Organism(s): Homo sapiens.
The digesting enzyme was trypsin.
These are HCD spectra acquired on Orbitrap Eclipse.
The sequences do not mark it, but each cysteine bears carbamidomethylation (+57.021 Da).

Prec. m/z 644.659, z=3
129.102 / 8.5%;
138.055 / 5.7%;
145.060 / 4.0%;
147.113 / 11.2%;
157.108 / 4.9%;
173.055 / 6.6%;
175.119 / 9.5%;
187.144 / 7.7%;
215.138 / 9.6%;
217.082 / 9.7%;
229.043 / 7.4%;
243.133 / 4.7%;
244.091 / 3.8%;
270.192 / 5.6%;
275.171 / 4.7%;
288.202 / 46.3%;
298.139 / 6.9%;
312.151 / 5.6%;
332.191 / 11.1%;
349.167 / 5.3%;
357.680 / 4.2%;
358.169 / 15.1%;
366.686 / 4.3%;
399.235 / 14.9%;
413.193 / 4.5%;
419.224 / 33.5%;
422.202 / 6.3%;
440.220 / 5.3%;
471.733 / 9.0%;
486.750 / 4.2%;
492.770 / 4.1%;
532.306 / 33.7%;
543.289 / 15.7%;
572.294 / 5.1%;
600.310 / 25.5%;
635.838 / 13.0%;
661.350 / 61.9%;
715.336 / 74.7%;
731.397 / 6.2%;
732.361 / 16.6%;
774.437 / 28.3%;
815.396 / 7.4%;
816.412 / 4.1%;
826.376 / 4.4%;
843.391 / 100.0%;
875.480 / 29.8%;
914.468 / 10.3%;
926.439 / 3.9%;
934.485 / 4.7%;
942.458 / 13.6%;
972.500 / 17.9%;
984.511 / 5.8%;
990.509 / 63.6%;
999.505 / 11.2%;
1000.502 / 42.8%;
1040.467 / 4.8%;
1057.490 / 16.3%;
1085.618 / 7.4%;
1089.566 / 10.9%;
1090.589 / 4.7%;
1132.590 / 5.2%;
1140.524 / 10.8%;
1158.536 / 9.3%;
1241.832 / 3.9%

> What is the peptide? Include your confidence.
RIEGSGDQVDTLELSGGAK (confidence 0.99)

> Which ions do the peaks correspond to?
129.102 (y1-H2O), 145.060 (int. GS), 147.113 (y1), 173.055 (int. GD), 187.144 (int. TL-CO), 215.138 (int. TL), 217.082 (int. DT), 243.133 (int. IE), 244.091 (int. DQ), 270.192 (b2), 275.171 (y3), 332.191 (y4), 349.167 (b7-H2O(2+)), 358.169 (b7(2+)), 399.235 (b3), 413.193 (b8-H2O(2+)), 419.224 (y5), 422.202 (b8(2+)), 471.733 (b9(2+)), 486.750 (y10-H2O(2+)), 532.306 (y6), 543.289 (b5), 600.310 (b6), 661.350 (y7), 715.336 (b7), 774.437 (y8), 815.396 (a8), 826.376 (b8-NH3), 843.391 (b8), 875.480 (y9), 914.468 (a9), 942.458 (b9), 972.500 (y10-H2O), 990.509 (y10), 1040.467 (b10-NH3), 1057.490 (b10), 1089.566 (y11), 1140.524 (b11-H2O), 1158.536 (b11)

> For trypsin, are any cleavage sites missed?
The number of missed sites is 1: after R1.

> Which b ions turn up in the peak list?
b2, b3, b5, b6, b7, b8, b9, b10 and b11.

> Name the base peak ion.
The signal at m/z 843.391 corresponds to b8, namely the first 8 residues (RIEGSGDQ), charge 1+.